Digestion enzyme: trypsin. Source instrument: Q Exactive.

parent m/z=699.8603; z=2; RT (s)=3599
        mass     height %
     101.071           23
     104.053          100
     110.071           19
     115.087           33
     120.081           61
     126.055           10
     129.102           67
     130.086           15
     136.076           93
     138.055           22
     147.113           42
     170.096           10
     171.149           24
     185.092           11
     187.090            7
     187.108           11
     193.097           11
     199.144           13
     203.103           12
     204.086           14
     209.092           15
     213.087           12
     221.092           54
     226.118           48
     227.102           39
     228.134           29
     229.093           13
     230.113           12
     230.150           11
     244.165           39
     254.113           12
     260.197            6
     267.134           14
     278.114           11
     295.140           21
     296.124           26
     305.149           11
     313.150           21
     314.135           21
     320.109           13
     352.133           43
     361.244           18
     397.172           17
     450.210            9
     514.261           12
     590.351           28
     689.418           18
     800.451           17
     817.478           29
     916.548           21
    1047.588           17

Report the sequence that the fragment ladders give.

The precursor sits at m/z 699.8603 with charge 2+, so the neutral mass is 1397.706 Da.

The y ladder begins at 19.018 (water plus a proton) and is read from the C-terminus:
y1 147.113: +128.095 = K
y2 260.197: +113.084 = L/I
y3 361.244: +101.047 = T
y5 590.351: +229.107 = tentatively Q + T, order unknown
y6 689.418: +99.067 = V
y7 817.478: +128.060 = Q
y8 916.548: +99.070 = V
y9 1047.588: +131.040 = M
Spacing between the final y ion and MH+: 351.13 = a gap, left open

Series: b; read from: N-terminus; start: a proton (1.007):
b2 221.092: +220.085 = tentatively G + Y, order unknown
b3 352.133: +131.041 = M

Combined: <220.085>MMVQV<229.107>TLK. These steps give only the mass of each gap. L is written for L/I.

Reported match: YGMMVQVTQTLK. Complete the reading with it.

- YG: calculated 220.085, observed 220.085
- TQ: calculated 229.106, observed 229.107
The whole peptide comes to 1397.705 Da, against 1397.706 measured.

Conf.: 0.99
Interpreted peaks: [(101.071, "immonium Q"), (104.053, "immonium M"), (129.102, "y1-H2O"), (130.086, "y1-NH3"), (136.076, "immonium Y"), (147.113, "y1"), (193.097, "a2"), (221.092, "b2"), (228.134, "int VQ"), (230.113, "int TQ"), (260.197, "y2"), (320.109, "int GMM"), (352.133, "b3"), (361.244, "y3"), (590.351, "y5"), (689.418, "y6"), (800.451, "y7-NH3"), (817.478, "y7"), (916.548, "y8"), (1047.588, "y9")]